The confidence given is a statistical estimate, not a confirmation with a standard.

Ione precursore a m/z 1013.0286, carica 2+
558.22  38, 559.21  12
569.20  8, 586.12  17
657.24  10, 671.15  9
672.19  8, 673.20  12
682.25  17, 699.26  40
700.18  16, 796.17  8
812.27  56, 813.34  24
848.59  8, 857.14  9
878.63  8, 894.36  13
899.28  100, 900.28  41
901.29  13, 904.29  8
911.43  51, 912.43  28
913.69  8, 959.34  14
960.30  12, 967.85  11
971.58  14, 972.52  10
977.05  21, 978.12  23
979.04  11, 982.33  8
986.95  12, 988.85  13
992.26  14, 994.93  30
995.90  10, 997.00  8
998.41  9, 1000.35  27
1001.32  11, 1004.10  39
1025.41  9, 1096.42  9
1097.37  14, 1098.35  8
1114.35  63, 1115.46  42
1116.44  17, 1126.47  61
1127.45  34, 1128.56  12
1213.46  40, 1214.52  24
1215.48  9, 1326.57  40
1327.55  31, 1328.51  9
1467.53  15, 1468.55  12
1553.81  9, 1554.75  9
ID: [+57.0215]-ATEIGGILVNTPEDPNLSK (prob. 65%); or another sequence or form (prob. 35%)
Observed mass: 2024.043 Da
Fragment annotation: y8 (899.28); y10 (1114.35); b11 (1126.47); b8 (812.27); b9 (911.43); y10 M+1 (1115.46); y8 M+1 (900.28); y11 (1213.46); y12 (1326.57); b7 (699.26); parent-H2O²⁺ (1004.10); y5 (558.22); b11 M+1 (1127.45); y12 M+1 (1327.55); b9 M+1 (912.43); y9 (1000.35); b8 M+1 (813.34); y11 M+1 (1214.52); b6 (586.12); b7 M+1 (700.18); b14 (1467.53); y10-NH3 (1097.37); y5 M+1 (559.21); b14 M+1 (1468.55); y6 (673.20); y9 M+1 (1001.32); y15 (1553.81); a7 (671.15); b10 (1025.41); y10-H2O (1096.42); y15 M+1 (1554.75); y9-H2O (982.33); y10-NH3 M+1 (1098.35)

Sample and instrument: Sample conditions: material: liver. Proteins were cut into peptides with trypsin. Fragmentation = CID. The fragment scans are low resolution (about ±0.5 m/z).